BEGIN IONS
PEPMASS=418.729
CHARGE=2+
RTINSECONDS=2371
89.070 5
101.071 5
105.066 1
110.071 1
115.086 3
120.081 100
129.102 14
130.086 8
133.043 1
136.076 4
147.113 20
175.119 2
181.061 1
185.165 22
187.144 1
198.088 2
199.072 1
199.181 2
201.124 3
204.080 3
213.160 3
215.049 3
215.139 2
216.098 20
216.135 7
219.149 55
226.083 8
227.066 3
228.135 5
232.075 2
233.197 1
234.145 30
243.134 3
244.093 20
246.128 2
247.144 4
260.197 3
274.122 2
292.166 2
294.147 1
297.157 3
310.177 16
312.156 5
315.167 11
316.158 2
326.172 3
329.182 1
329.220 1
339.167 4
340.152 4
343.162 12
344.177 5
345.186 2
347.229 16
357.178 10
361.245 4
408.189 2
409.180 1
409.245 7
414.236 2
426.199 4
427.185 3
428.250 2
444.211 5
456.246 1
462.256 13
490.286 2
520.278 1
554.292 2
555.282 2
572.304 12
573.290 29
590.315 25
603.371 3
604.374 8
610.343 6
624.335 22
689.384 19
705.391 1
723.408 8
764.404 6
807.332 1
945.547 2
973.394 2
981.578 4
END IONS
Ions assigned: y1 +K at 147.113, y2 +S at 234.145, y3 +I at 347.229, y4 +D at 462.256, y5 +Q at 590.315, y6 +V at 689.384, b2 +FV at 247.144, y1-H2O at 129.102, y1-NH3 at 130.086, y2-H2O at 216.135, y3-H2O at 329.220, y5-H2O at 572.304, y5-NH3 at 573.290, a2 at 219.149, int. IS at 201.124, int. QD-CO at 216.098, int. VQ at 228.135, int. QD at 244.093, int. VQD at 343.162, int. QDI at 357.178, int. QDIS at 444.211, int. VQDI at 456.246, imm(Q) at 101.071, imm(F) at 120.081
Possible peptides:
1. FVQDISK (confident, 99%)
Modified residues: none
Chemical formula: C38H61N9O12
Theoretical neutral mass: 835.4440 Da
Backbone bonds with an ion: 6 of 6
Protein: NADH dehydrogenase [ubiquinone] 1 alpha subcomplex subunit 7 (g.14572, A0A1B6EN85)
Order not fixed by the main ion series: none
Looks chimeric with: LVSQVYK (2+, m/z 418.75): b2 at 213.160, y2 at 310.177, y3 at 409.245, b4 at 428.250, y5 at 624.335, y6 at 723.408

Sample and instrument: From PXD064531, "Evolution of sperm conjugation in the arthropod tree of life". Conditions of this sample: organism: Cuerna striata; material: spermatostyles (pooled from several males); extract: SDS-PAGE gel slice, in-gel tryptic digest; fraction: gel slice 4. Protease for the digest: trypsin. The data come from Orbitrap Fusion Lumos.